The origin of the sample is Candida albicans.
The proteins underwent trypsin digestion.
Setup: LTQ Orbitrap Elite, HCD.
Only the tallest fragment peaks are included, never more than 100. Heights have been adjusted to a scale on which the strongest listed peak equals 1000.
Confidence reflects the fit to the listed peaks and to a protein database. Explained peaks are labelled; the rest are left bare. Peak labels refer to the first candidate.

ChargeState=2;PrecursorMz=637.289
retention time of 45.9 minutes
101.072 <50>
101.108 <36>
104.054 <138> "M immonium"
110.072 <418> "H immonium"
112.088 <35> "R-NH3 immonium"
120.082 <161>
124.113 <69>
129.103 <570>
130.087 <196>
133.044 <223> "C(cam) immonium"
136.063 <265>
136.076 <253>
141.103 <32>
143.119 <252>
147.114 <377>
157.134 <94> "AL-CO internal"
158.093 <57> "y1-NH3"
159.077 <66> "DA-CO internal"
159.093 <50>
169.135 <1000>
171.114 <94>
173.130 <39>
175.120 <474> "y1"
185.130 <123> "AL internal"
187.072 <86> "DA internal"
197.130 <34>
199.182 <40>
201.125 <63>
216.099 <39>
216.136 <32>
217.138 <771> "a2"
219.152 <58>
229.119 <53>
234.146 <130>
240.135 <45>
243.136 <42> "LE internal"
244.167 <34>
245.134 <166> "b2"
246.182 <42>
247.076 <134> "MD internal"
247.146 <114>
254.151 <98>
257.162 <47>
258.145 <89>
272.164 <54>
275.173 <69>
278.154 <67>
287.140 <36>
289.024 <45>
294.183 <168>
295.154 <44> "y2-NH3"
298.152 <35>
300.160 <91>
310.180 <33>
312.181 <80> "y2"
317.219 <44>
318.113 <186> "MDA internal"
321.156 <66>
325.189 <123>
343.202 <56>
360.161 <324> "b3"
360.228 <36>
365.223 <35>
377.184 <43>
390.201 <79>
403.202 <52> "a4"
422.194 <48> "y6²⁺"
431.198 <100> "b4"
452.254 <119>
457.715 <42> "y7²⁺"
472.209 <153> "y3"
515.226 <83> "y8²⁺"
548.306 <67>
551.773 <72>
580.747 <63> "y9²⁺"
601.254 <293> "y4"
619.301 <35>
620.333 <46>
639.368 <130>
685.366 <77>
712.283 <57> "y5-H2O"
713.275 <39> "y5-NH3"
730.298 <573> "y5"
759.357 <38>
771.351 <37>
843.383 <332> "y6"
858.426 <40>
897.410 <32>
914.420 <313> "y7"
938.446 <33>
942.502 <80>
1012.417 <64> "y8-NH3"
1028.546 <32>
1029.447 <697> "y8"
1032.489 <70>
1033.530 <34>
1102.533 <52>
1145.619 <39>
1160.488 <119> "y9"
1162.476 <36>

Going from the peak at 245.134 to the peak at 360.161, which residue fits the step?
Gap: 115.027 | Match: aspartate (D) | Residue mass: 115.027

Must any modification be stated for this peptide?
Yes, the following: carbamidomethylation on C8.

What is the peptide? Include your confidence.
LMDALEEC(cam)HR
ID confidence: 99%
Likely co-fragmented peptide: GLC(cam)GSIHSQVSK [z=2] - 147.114 -> y1; 171.114 -> b2; 234.146 -> y2; 548.306 -> y5; 685.366 -> y6; 942.502 -> y9; 1102.533 -> y10